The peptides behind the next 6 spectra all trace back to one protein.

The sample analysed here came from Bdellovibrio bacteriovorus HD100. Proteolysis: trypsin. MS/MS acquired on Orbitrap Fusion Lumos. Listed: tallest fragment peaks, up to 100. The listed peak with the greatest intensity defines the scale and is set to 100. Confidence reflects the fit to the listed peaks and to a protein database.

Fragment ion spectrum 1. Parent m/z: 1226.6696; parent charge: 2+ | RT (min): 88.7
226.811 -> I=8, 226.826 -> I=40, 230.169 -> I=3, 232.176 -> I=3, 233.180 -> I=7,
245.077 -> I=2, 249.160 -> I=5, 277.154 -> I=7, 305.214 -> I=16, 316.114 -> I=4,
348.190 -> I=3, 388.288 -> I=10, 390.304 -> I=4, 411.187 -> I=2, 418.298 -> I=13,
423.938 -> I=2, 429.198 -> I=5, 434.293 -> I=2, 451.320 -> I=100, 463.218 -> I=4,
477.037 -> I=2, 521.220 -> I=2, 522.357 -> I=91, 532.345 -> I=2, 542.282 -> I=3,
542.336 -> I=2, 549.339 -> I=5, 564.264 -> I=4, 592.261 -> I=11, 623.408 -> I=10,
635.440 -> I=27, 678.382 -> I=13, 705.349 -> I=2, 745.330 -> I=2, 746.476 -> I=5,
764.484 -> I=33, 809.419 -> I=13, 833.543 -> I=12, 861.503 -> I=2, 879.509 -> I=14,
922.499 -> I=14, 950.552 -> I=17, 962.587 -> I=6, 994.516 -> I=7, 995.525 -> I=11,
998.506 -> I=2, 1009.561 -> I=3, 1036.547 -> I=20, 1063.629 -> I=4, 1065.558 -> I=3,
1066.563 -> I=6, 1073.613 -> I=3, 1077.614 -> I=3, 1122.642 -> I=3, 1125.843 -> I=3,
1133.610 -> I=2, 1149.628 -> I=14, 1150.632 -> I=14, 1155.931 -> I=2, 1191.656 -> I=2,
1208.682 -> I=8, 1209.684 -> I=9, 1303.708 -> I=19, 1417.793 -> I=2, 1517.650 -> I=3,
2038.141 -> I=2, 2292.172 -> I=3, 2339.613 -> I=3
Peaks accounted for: 451.320 [y1 +K(tmtpro)] | 522.357 [y2 +A] | 623.408 [y3 +T] | 833.543 [y5 +PI] | 962.587 [y6 +E] | 1077.614 [y7 +D] | 1303.708 [y9 +PE] | 418.298 [b1 +(tmtpro)-I] | 549.339 [b2 +M] | 678.382 [b3 +E] | 809.419 [b4 +M] | 922.499 [b5 +L] | 1036.547 [b6 +N] | 1149.628 [b7 +I] | 434.293 [y1-NH3] | 390.304 [a1] | 245.077 [int ED] | 305.214 [whole tag] | 1150.632 [b7 M+1]
Best match: (tmtpro)-IMEMLNIPEDEPITAK(tmtpro)
Confidence in the match: 99%

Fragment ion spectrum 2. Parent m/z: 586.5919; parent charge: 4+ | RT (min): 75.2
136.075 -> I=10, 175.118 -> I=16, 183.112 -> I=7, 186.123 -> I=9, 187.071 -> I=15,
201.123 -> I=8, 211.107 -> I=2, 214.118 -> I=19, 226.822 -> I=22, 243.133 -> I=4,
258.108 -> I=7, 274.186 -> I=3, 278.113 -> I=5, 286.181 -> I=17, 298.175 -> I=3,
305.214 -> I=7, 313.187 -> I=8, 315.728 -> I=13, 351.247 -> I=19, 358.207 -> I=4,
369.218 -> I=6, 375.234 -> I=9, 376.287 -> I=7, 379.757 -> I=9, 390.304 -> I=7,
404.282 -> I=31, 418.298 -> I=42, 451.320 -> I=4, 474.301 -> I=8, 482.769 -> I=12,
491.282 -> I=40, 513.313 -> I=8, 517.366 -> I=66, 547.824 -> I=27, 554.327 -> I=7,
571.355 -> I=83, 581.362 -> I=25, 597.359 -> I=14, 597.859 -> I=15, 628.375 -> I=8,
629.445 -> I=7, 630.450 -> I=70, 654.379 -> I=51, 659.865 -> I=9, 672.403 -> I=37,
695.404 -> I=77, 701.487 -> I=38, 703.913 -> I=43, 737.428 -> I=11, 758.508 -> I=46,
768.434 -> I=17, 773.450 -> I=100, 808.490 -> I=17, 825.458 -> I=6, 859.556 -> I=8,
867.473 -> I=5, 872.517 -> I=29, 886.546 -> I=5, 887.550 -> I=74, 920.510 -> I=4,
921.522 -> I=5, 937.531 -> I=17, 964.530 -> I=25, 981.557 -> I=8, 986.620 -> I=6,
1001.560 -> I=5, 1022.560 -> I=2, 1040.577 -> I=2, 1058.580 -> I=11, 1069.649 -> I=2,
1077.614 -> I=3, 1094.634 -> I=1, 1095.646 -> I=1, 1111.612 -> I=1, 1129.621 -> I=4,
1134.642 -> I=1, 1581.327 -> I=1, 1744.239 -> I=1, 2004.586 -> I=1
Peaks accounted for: 175.118 [y1 +R] | 513.313 [y4 +PIQ] | 981.557 [y8] | 491.282 [y8++] | 1094.634 [y9 +I] | 547.824 [y9++] | 597.359 [y10++ +V] | 654.379 [y11++ +N] | 703.913 [y12++ +V] | 768.434 [y13++ +E] | 418.298 [b1 +(tmtpro)-I] | 581.362 [b2 +Y] | 695.404 [b3 +N] | 808.490 [b4 +L] | 937.531 [b5 +E] | 867.473 [y7-NH3] | 964.530 [y8-NH3] | 482.769 [y8-NH3++] | 1077.614 [y9-NH3] | 920.510 [b5-NH3] | 390.304 [a1] | 313.187 [int VNV] | 136.075 [imm(Y)] | 305.214 [whole tag] | 597.859 [y10++ M+1] | 1095.646 [y9 M+1]
Best match: (tmtpro)-IYNLEVNVIPTNRPIQR
Confidence in the match: 99%

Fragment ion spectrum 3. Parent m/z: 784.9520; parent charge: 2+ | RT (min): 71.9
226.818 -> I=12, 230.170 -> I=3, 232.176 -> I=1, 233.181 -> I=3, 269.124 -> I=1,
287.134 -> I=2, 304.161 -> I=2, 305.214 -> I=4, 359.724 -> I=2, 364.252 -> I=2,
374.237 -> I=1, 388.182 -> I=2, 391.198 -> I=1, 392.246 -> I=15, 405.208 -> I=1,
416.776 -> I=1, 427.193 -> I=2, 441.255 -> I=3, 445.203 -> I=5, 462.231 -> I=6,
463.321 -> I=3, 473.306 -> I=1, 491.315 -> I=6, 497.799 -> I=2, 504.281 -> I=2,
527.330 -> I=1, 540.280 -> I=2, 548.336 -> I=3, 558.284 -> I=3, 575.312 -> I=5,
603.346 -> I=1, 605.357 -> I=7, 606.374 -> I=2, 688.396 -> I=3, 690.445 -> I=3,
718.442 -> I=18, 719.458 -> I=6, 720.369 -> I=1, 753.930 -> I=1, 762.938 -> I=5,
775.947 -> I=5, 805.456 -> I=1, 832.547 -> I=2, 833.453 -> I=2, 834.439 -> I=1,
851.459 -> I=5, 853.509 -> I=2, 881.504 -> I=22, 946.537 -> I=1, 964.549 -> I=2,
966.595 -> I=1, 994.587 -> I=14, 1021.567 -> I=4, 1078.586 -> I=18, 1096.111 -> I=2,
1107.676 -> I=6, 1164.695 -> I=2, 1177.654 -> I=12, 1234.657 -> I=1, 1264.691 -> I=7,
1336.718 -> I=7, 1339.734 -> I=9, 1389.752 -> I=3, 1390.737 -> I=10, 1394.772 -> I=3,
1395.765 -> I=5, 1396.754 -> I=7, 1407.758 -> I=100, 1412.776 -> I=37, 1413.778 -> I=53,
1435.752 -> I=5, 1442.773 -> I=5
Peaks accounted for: 304.161 [y2 +ER] | 405.208 [y3 +T] | 462.231 [y4 +G] | 575.312 [y5 +I] | 688.396 [y6 +I] | 851.459 [y7 +Y] | 964.549 [y8 +L] | 1021.567 [y9 +G] | 1078.586 [y10 +G] | 1177.654 [y11 +V] | 392.246 [b1 +(tmtpro)-S] | 491.315 [b2 +V] | 548.336 [b3 +G] | 605.357 [b4 +G] | 718.442 [b5 +L] | 881.504 [b6 +Y] | 994.587 [b7 +I] | 1107.676 [b8 +I] | 1164.695 [b9 +G] | 1394.772 [b11 +TE] | 287.134 [y2-NH3] | 388.182 [y3-NH3] | 445.203 [y4-NH3] | 558.284 [y5-NH3] | 833.453 [y7-H2O] | 834.439 [y7-NH3] | 946.537 [y8-H2O] | 473.306 [b2-H2O] | 364.252 [a1] | 463.321 [a2] | 690.445 [a5] | 853.509 [a6] | 966.595 [a7] | 775.947 [parent-H2O++] | 391.198 [int GGLY] | 305.214 [whole tag] | 1395.765 [b11 M+1]
Best match: (tmtpro)-SVGGLYIIGTER
Confidence in the match: 99%

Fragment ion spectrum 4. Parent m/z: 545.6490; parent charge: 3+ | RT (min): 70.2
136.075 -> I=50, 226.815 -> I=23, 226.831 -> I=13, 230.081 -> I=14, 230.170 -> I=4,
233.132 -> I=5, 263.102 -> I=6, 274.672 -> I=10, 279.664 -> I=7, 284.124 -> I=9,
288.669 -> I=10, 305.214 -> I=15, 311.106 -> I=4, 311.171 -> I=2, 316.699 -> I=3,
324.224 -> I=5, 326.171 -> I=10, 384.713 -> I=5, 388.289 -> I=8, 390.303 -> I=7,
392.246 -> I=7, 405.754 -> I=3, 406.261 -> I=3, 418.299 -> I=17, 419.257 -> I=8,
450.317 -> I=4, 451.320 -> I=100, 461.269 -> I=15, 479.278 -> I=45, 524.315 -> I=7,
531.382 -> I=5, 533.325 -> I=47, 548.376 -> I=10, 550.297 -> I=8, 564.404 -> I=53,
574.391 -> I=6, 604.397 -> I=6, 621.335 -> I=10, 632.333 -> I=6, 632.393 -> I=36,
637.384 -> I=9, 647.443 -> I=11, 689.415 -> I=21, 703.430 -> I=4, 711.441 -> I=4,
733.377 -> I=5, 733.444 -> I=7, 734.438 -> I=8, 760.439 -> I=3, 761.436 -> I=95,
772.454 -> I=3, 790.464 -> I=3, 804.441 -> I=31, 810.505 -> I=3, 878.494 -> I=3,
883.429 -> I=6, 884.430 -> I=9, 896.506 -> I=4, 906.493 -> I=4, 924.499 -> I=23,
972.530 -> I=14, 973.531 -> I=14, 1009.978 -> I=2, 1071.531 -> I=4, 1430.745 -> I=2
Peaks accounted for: 451.320 [y1 +K(tmtpro)] | 564.404 [y2 +I] | 711.441 [y3 +M(ox)] | 418.299 [b1 +(tmtpro)-L] | 533.325 [b2 +D] | 632.393 [b3 +V] | 761.436 [b4 +E] | 924.499 [b5 +Y] | 1071.531 [b6 +M(ox)] | 647.443 [y3-CH4SO] | 810.505 [y4-CH4SO] | 906.493 [b5-H2O] | 390.303 [a1] | 604.397 [a3] | 733.444 [a4] | 896.506 [a5] | 524.315 [parent-CH4SO+++] | 311.106 [int YM(ox)] | 136.075 [imm(Y)] | 305.214 [whole tag]
Best match: (tmtpro)-LDVEYM(ox)IK(tmtpro)
Confidence in the match: 99%

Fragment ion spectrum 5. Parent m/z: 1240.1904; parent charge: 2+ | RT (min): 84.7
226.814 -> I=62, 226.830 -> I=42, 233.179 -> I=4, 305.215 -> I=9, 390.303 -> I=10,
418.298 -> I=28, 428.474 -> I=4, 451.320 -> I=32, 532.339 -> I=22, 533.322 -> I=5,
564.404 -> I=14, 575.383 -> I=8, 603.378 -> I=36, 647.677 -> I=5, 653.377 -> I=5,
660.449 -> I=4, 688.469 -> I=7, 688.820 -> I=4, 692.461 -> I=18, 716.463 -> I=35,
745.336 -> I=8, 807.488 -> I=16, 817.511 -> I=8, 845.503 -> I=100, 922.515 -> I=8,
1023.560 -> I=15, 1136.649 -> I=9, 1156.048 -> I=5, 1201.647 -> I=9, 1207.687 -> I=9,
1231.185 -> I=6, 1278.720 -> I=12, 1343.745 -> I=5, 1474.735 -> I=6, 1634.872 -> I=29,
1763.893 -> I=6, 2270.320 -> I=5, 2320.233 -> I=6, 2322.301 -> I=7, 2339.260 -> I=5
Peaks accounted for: 451.320 [y1 +K(tmtpro)] | 564.404 [y2 +L] | 692.461 [y3 +Q] | 807.488 [y4 +D] | 922.515 [y5 +D] | 1023.560 [y6 +T] | 1136.649 [y7 +L] | 1207.687 [y8 +A] | 1278.720 [y9 +A] | 1634.872 [y12 +PQM] | 418.298 [b1 +(tmtpro)-I] | 532.339 [b2 +N] | 603.378 [b3 +A] | 716.463 [b4 +L] | 845.503 [b5 +E] | 1201.647 [b8 +PQM] | 390.303 [a1] | 575.383 [a3] | 688.469 [a4] | 817.511 [a5] | 1231.185 [parent-H2O++] | 305.215 [whole tag]
Best match: (tmtpro)-INALEPQMAALTDDQLK(tmtpro)
Confidence in the match: 99%

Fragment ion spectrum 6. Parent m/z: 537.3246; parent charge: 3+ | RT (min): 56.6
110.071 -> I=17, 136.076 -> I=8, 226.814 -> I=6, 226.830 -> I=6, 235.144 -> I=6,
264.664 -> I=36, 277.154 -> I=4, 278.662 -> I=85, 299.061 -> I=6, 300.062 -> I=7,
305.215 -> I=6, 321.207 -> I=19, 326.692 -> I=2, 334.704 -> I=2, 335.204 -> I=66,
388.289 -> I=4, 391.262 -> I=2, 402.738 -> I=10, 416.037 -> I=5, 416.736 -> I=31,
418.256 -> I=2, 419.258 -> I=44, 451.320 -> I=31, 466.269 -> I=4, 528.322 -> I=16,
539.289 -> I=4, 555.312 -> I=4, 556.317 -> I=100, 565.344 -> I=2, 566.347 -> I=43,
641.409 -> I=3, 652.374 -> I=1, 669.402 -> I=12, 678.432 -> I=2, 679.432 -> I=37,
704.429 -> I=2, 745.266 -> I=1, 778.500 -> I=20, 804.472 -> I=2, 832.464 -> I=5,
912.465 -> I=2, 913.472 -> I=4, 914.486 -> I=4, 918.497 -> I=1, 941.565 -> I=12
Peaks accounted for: 451.320 [y1 +K(tmtpro)] | 566.347 [y2 +D] | 679.432 [y3 +I] | 778.500 [y4 +V] | 941.565 [y5 +Y] | 419.258 [b1 +(tmtpro)-N] | 556.317 [b2 +H] | 278.662 [b2++] | 669.402 [b3 +L] | 335.204 [b3++] | 832.464 [b4 +Y] | 416.736 [b4++] | 466.269 [b5++ +V] | 539.289 [b2-NH3] | 652.374 [b3-NH3] | 326.692 [b3-NH3++] | 391.262 [a1] | 528.322 [a2] | 641.409 [a3] | 804.472 [a4] | 277.154 [int LY] | 110.071 [imm(H)] | 136.076 [imm(Y)] | 305.215 [whole tag]
Best match: (tmtpro)-NHLYVIDK(tmtpro)
Confidence in the match: 99%

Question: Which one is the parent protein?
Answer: Protein translocase subunit SecA (secA, Q6MR29).

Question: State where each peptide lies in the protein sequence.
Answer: INALEPQMAALTDDQLK (28-44), LDVEYMIK (304-311), IYNLEVNVIPTNRPIQR (386-402), SVGGLYIIGTER (537-548), IMEMLNIPEDEPITAK (593-608), NHLYVIDK (758-765).

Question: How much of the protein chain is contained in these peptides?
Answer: Sequence coverage: 78/889 residues, 9%.